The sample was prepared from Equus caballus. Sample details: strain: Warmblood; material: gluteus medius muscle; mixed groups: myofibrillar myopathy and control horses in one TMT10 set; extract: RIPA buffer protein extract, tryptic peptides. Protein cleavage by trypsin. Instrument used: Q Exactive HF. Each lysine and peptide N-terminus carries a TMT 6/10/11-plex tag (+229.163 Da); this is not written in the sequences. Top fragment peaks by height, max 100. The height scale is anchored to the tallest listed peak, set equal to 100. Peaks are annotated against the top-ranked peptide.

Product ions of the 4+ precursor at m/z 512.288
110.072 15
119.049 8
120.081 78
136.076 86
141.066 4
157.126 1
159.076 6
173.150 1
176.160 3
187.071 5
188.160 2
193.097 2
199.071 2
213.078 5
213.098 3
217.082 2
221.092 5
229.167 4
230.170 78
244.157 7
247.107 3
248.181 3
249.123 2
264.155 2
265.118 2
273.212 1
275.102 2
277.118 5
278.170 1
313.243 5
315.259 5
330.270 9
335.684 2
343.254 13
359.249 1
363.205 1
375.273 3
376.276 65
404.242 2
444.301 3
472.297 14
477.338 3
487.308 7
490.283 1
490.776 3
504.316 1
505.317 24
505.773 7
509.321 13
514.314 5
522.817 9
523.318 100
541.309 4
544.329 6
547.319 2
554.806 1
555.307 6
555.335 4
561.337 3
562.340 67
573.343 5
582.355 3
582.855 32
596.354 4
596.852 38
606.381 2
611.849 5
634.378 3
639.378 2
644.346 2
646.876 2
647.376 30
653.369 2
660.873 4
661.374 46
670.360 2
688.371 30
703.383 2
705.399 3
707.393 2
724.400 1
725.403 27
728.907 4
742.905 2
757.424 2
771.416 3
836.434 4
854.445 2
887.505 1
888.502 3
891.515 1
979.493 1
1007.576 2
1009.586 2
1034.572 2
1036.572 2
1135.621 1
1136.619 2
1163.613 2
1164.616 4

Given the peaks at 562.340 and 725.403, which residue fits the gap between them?
The separation is 163.063, consistent with tyrosine (Y) at residue mass 163.063.

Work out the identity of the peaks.
376.276 is y(1) +K, 505.317 is y(2) +E, 562.340 is y(3) +G, 725.403 is y(4) +Y, 363.205 is y(4)(2+), 854.445 is y(5) +E, 343.254 is b(1) +L, 472.297 is b(2) +E, 573.343 is b(3) +T, 688.371 is b(4) +D, 523.318 is b(5)(2+) +K, 596.852 is b(6)(2+) +F, 661.374 is b(7)(2+) +E, 742.905 is b(8)(2+) +Y, 771.416 is b(9)(2+) +G, 359.249 is y(1)-NH3, 487.308 is y(2)-H2O, 244.157 is y(2)-H2O(2+), 544.329 is y(3)-H2O, 707.393 is y(4)-H2O, 836.434 is y(5)-H2O, 555.335 is b(3)-H2O, 670.360 is b(4)-H2O, 514.314 is b(5)-H2O(2+), 315.259 is a(1), 444.301 is a(2), 159.076 is int(GE-CO), 187.071 is int(GE), 193.097 is int(YG-CO), 199.071 is int(TD-H2O), 217.082 is int(TD), 221.092 is int(YG), 249.123 is int(FE-CO), 277.118 is int(FE), 634.378 is int(KFE), 703.383 is int(ETDK), 120.081 is F immonium, 136.076 is Y immonium, 230.170 is tag ion

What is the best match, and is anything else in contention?
LETDKFEYGEK, probability 99%